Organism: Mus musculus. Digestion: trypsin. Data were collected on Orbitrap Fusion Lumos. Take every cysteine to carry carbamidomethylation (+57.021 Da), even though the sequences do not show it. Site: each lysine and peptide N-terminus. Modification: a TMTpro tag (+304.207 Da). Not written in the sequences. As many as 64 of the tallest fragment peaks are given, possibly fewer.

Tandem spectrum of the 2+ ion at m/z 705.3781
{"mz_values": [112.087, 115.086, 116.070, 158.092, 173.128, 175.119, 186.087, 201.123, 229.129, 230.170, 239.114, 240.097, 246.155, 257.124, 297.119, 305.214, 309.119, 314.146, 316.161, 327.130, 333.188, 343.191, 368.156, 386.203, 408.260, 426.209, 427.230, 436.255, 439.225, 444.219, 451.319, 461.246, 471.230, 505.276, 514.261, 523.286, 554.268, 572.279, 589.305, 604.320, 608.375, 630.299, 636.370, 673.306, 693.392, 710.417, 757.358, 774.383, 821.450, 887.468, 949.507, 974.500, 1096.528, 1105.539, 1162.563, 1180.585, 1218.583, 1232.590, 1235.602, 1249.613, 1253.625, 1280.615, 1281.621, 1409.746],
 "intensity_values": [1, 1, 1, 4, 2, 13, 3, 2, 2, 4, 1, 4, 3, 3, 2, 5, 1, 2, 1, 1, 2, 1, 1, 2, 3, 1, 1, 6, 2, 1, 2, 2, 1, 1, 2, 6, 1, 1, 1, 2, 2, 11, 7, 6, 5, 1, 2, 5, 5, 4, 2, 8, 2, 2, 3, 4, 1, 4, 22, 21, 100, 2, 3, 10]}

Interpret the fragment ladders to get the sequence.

The precursor has m/z 705.3781 and charge 2+, which gives a neutral mass of 1408.742 Da.

y series read C-terminus first; origin at water plus a proton (19.018):
y1 175.119: +156.101 = R
y2 246.155: +71.036 = A
y3 333.188: +87.033 = S
y4 461.246: +128.058 = Q
y5 589.305: +128.059 = Q
y7 774.383: +185.078 = a gap, perhaps A + N, or G + Q
y8 887.468: +113.085 = L/I
y9 974.500: +87.032 = S
Delta (MH+ - last y): 435.25 = M with the terminal +304.21

From a start of one proton (1.007), the b ions read from the N-terminal end:
b1 436.255: +435.248 = M with the terminal +304.21
b2 523.286: +87.031 = S
b3 636.370: +113.084 = L/I
b4 693.392: +57.022 = G
b5 821.450: +128.058 = Q
b6 949.507: +128.057 = Q

Matched peptide: MSLGQQQSAR. Calculated mass: 1408.742 Da. The mass differences alone cannot distinguish L from I.

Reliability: almost certain
Labelled peaks: 175.119 y1 | 246.155 y2 | 333.188 y3 | 461.246 y4 | 589.305 y5 | 774.383 y7 | 887.468 y8 | 974.500 y9 | 436.255 b1 | 523.286 b2 | 636.370 b3 | 693.392 b4 | 821.450 b5 | 949.507 b6 | 158.092 y1-NH3 | 229.129 y2-NH3 | 316.161 y3-NH3 | 444.219 y4-NH3 | 572.279 y5-NH3 | 757.358 y7-NH3 | 505.276 b2-H2O | 408.260 a1 | 608.375 a3 | 1409.746 precursor | 314.146 internal GQQ | 386.203 internal SLGQ | 427.230 internal LGQQ | 112.087 imm. R-NH3 | 305.214 tag ion